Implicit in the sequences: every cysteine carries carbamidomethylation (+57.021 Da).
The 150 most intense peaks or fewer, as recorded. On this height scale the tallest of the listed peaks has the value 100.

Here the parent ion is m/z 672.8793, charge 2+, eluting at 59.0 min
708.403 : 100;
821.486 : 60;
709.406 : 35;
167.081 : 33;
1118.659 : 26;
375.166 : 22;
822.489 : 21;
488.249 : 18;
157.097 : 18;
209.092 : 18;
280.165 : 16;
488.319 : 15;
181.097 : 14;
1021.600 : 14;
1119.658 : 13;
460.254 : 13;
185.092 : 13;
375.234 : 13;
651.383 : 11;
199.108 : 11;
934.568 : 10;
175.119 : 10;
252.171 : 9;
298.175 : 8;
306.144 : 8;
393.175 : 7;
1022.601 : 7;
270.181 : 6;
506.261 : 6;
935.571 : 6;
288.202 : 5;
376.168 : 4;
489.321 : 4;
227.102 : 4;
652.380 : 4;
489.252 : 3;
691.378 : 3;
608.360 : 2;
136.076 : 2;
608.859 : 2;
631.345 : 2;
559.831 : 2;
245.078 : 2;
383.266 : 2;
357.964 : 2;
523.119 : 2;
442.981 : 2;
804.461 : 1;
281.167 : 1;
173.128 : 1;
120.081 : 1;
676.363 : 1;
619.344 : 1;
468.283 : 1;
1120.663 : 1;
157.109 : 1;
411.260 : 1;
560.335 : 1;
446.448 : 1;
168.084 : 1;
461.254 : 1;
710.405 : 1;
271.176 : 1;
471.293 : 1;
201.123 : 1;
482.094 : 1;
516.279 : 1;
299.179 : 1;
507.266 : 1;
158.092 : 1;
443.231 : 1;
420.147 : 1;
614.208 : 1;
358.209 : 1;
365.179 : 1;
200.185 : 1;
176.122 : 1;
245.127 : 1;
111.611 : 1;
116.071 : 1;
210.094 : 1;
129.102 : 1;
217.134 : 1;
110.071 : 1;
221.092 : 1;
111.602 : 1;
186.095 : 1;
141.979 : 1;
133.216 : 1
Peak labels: [(175.119, "y1 +R"), (288.202, "y2 +L"), (375.234, "y3 +S"), (488.319, "y4 +L"), (651.383, "y5 +Y"), (708.403, "y6 +G"), (821.486, "y7 +L"), (934.568, "y8 +L"), (1021.600, "y9 +S"), (1118.659, "y10 +P"), (559.831, "y10++"), (608.360, "y11++ +P"), (227.102, "b2 +EP"), (157.109, "y1-H2O"), (158.092, "y1-NH3"), (271.176, "y2-NH3"), (358.209, "y3-NH3"), (471.293, "y4-NH3"), (691.378, "y6-NH3"), (804.461, "y7-NH3"), (209.092, "b2-H2O"), (306.144, "b3-H2O"), (393.175, "b4-H2O"), (506.261, "b5-H2O"), (619.344, "b6-H2O"), (676.363, "b7-H2O"), (199.108, "a2"), (157.097, "PS-CO internal"), (167.081, "PS-H2O internal"), (173.128, "SL-CO internal"), (185.092, "PS internal"), (201.123, "SL internal"), (221.092, "GY internal"), (280.165, "PSL-H2O internal"), (298.175, "PSL internal"), (411.260, "PSLL internal"), (468.283, "PSLLG internal"), (631.345, "PSLLGY internal"), (136.076, "immonium Y"), (168.084, "PS-H2O internal M+1"), (176.122, "y1 M+1"), (186.095, "PS internal M+1"), (210.094, "b2-H2O M+1"), (281.167, "PSL-H2O internal M+1"), (299.179, "PSL internal M+1"), (489.321, "y4 M+1"), (507.266, "b5-H2O M+1"), (560.335, "y10++ M+1"), (608.859, "y11++ M+1"), (709.406, "y6 M+1"), (710.405, "y6 M+2"), (822.489, "y7 M+1"), (935.571, "y8 M+1"), (1022.601, "y9 M+1"), (1119.658, "y10 M+1"), (1120.663, "y10 M+2")]
Rank 1: EPPSLLGYLSLR
ID confidence: 99%
Not ruled out: nothing close
PTMs: none; Chemical formula: C62H101N15O18; Monoisotopic mass: 1343.7449 Da; Precursor error: -0.6 ppm; Intensity explained: 82%; Species: Homo sapiens; Residues whose order the peaks leave open: none

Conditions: Sample organism: Homo sapiens. Protease for the digest: trypsin. Precursors were fragmented using HCD.